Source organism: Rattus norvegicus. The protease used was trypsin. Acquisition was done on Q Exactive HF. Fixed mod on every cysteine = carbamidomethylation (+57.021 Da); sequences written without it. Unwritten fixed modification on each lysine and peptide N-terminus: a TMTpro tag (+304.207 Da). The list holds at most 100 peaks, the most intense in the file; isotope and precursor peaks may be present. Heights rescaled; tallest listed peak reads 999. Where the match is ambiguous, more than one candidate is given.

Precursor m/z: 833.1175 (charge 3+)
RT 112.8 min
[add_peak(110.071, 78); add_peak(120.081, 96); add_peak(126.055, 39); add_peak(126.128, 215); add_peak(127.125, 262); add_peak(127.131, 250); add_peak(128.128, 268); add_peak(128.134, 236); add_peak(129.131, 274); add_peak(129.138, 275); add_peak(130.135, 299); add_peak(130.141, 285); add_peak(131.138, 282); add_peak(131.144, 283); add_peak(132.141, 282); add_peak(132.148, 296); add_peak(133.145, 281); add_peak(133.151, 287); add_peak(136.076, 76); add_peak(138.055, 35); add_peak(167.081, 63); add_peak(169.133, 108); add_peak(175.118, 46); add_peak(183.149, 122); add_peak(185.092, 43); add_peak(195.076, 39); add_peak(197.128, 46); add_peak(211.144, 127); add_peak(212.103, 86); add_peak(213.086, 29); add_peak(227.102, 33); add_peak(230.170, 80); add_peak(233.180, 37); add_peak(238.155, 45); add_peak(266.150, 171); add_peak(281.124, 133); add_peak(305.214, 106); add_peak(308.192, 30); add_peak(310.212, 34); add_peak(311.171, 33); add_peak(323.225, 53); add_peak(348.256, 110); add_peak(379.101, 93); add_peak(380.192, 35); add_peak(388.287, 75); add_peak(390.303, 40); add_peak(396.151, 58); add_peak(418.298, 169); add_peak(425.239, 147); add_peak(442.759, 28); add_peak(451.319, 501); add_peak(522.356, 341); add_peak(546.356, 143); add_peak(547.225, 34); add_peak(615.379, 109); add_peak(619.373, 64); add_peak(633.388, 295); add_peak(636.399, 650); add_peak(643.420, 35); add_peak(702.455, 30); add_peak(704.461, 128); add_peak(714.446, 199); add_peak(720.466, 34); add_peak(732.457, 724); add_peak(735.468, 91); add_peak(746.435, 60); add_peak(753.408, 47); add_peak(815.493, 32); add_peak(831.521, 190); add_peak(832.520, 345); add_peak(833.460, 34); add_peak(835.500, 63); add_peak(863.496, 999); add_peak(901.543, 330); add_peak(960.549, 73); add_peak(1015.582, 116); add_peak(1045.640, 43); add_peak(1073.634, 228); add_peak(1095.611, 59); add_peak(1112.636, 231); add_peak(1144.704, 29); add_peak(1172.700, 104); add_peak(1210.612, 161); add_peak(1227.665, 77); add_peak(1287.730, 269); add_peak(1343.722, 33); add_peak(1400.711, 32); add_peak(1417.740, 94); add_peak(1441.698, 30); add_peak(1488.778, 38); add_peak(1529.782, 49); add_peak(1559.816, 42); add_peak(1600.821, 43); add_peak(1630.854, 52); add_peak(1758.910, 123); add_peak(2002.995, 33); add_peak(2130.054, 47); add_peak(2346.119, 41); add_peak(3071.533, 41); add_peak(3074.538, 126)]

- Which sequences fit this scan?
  {"LQSVMPLVDPNS(+79.97)PVNAK": "99%"}

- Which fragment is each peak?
  y1: 451.319
y2: 522.356
y3: 636.399
y4: 735.468
y8: 1210.612
b1: 418.298
b2: 546.356
b3: 633.388
b4: 732.457
b5: 863.496
b6: 960.549
b7: 1073.634
b8: 1172.700
b9: 1287.730
y3-NH3: 619.373
y5-NH3: 815.493
y6-H3PO4: 901.543
y7-H3PO4: 1015.582
y8-H3PO4: 1112.636
y9-H3PO4: 1227.665
b3-H2O: 615.379
b4-H2O: 714.446
a1: 390.303
a4: 704.461
a5: 835.500
a7: 1045.640
a8: 1144.704
internal PV-CO: 169.133
internal PL-CO: 183.149
internal DP-CO: 185.092
internal PV: 197.128
internal PL: 211.144
internal PN: 212.103
internal DP: 213.086
internal PLV: 310.212
internal PVN: 311.171
internal PNS(+79.97): 379.101
internal PLVD: 425.239
tag ion: 305.214
tag reporter: 126.128
tag reporter: 127.125
tag reporter: 127.131
tag reporter: 128.128
tag reporter: 128.134
tag reporter: 129.131
tag reporter: 129.138
tag reporter: 130.135
tag reporter: 130.141
tag reporter: 131.138
tag reporter: 131.144
tag reporter: 132.141
tag reporter: 132.148
tag reporter: 133.145
tag reporter: 133.151

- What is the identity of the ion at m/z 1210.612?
  The annotation at m/z 1210.612 is y8, which stands for the last 8 residues (PNSPVNAK), charge 1+.

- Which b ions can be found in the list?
  b1, b2, b3, b4, b5, b6, b7, b8 and b9.

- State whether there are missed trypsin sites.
  None present.